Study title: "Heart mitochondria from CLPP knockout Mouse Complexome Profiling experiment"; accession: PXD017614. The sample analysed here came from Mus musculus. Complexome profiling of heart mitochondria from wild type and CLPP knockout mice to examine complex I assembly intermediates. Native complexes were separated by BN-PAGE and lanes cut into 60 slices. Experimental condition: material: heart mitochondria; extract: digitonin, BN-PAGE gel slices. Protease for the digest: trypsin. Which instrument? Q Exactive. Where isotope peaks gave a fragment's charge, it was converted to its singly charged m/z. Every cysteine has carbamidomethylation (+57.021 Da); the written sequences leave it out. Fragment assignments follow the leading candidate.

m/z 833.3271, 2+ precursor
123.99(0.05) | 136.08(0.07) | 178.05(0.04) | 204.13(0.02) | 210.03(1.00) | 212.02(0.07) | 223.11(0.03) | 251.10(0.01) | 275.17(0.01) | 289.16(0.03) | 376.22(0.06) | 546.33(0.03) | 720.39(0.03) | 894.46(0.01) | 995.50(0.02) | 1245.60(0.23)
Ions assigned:
mz,ion
275.17,y2
376.22,y3
Plausible peptides:
* EQEAAPCDCDGGTQK, possible
Measured neutral mass: 1664.640 Da